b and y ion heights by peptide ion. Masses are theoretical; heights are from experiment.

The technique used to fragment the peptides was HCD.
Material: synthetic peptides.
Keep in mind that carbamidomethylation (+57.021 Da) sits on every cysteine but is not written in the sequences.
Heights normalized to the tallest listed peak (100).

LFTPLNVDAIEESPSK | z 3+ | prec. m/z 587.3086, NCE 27
[147.113 23] "y1"
[261.160 46] "b2"
[331.198 16] "y3"
[362.207 26] "b3"
[395.203 16] "y7^2"
[547.272 37] "y5"
[572.344 26] "b5"
[676.315 100] "y6"
[686.387 32] "b6"
[699.859 38] "y13^2"
[750.383 72] "y14^2"
[789.399 35] "y7"
[860.436 32] "y8"
[971.520 19] "b9"
[975.463 52] "y9"

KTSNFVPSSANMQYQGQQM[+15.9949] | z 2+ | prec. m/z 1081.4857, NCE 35
[166.053 27] "y1"
[230.150 5] "b2"
[294.112 75] "y2"
[317.182 3] "b3"
[422.170 6] "y3"
[431.225 5] "b4"
[479.192 23] "y4"
[567.283 1] "b11^2"
[578.293 20] "b5"
[607.250 16] "y5"
[632.803 2] "b12^2"
[677.362 100] "b6"
[770.314 13] "y6"
[774.414 3] "b7"
[861.446 2] "b8"
[898.372 3] "y7"
[948.479 4] "b9"
[1019.516 4] "b10"
[1029.413 2] "y8"
[1133.559 6] "b11"
[1264.599 3] "b12"
[1392.658 3] "b13"
[1485.610 3] "y13"

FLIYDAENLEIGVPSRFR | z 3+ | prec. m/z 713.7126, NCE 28
[175.119 1] "y1"
[261.160 44] "b2"
[331.690 1] "y5^2"
[374.244 8] "b3"
[409.735 1] "y7^2"
[466.277 2] "y8^2"
[530.799 1] "y9^2"
[587.341 2] "y10^2"
[644.362 5] "y11^2"
[652.334 1] "b5"
[662.373 1] "y5"
[708.883 7] "y12^2"
[744.402 27] "y13^2"
[801.915 42] "y14^2"
[818.463 1] "y7"
[883.447 100] "y15^2"
[939.989 79] "y16^2"
[996.531 5] "y17^2"
[1060.590 1] "y9"

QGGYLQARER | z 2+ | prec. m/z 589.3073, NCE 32
[175.119 100] "y1"
[186.087 11] "b2"
[243.109 11] "b3"
[304.162 12] "y2"
[330.183 9] "y5^2"
[386.725 6] "y6^2"
[406.172 7] "b4"
[468.257 5] "y7^2"
[496.767 14] "y8^2"
[519.256 5] "b5"
[525.278 15] "y9^2"
[531.300 12] "y4"
[659.358 8] "y5"
[772.442 9] "y6"
[874.453 8] "b8"
[992.527 5] "y8"
[1003.496 43] "b9"
[1049.549 19] "y9"